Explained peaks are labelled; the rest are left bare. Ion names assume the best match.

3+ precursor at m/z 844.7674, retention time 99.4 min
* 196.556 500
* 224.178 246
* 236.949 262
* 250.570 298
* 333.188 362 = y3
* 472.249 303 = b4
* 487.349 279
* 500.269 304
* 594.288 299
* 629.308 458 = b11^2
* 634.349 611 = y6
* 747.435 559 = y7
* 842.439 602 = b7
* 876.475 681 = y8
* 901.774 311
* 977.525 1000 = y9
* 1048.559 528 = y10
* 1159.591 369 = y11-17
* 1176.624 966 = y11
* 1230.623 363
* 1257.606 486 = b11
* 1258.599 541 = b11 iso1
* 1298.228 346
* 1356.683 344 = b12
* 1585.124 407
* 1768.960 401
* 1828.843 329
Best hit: SRIDQLETENAVQATELTSLGTR
Match confidence: very likely, 90%
Modifications: none; Molecular formula: C104H178N32O41; Precursor error: -0.9 ppm; Matched intensity: 64%; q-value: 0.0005; Precursor neutral mass: 2531.280 Da; Peptide ends: one end was not made by the enzyme

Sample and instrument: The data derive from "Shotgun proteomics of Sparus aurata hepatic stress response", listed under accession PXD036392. The sample was taken from Sparus aurata. Experimental condition: material: liver; trial: overcrowding; time: 54 days. The digestion used trypsin. What were the spectra measured on? Q Exactive.